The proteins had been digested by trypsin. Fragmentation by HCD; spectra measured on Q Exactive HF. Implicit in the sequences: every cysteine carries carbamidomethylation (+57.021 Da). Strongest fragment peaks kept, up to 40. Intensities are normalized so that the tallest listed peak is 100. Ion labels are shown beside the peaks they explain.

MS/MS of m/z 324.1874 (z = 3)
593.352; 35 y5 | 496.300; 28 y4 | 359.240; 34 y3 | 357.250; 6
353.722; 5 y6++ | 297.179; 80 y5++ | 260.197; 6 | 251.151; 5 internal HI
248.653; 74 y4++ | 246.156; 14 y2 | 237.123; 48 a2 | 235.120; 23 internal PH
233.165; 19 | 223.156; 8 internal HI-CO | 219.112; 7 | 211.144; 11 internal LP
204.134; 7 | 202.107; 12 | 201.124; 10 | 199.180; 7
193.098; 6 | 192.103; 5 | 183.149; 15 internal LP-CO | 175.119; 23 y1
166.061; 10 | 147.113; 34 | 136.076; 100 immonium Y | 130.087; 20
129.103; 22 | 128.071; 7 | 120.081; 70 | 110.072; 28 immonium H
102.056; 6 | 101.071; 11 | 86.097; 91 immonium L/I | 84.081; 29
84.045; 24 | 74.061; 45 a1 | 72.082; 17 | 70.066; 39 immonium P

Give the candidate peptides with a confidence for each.
* TYLPHIAR: very high, 99%

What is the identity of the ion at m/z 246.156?
mz=246.156; ion=y2; description=the last 2 residues (AR), charge 1+

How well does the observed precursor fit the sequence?
The expected m/z is 324.1871, making the error +0.8 ppm.

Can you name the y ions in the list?
y1, y2, y3, y4, y5 and y6.

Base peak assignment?
The peak at m/z 136.076 is immonium Y: the immonium ion of tyrosine.